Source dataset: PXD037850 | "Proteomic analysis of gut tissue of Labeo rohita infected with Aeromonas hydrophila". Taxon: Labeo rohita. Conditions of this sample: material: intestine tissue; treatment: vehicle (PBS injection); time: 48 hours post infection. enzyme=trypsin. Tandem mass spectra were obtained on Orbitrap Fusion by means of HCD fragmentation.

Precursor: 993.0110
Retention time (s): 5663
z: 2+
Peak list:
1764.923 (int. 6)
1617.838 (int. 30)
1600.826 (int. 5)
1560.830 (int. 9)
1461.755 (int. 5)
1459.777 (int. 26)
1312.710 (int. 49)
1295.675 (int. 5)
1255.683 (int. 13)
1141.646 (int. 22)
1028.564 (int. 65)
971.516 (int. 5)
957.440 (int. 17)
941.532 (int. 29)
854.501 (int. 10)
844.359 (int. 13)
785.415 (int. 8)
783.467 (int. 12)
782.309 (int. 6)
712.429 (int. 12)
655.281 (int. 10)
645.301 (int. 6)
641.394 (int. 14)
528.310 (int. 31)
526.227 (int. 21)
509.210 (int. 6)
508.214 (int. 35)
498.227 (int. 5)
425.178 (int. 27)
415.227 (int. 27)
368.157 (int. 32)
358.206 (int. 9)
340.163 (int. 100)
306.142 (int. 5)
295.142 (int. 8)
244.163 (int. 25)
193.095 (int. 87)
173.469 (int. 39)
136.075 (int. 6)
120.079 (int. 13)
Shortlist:
- [+57.0215]-YFGTFGNLSSAAAILGNPK (fairly high, 85%)
Modified residues: carbamidomethylation on the N-terminus; Molecular formula: C91H137N23O27; Calculated monoisotopic mass: 1984.0054 Da; Precursor error: +1.0 ppm; Matched intensity: 90%; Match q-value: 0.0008; Protein match: GATOR complex protein NPRL3 (ROHU_017592, A0A498NFT9); Observed mass: 1984.007 Da
Identified fragments: 120.079 = imm. F; 136.075 = imm. Y; 193.095 = a1+; 244.163 = y2+; 306.142 = internal FGT; 340.163 = a2+; 358.206 = y3+; 368.157 = b2+; 415.227 = y4+; 425.178 = b3+; 498.227 = a4+; 508.214 = b4-H2O+; 526.227 = b4+; 528.310 = y5+; 641.394 = y6+; 655.281 = b5-H2O+; 712.429 = y7+; 783.467 = y8+; 844.359 = b7+; 854.501 = y9+; 941.532 = y10+; 957.440 = b8+; 1028.564 = y11+; 1141.646 = y12+; 1255.683 = y13+; 1295.675 = y14-NH3+; 1312.710 = y14+; 1459.777 = y15+; 1560.830 = y16+; 1600.826 = y17-NH3+; 1617.838 = y17+; 1764.923 = y18+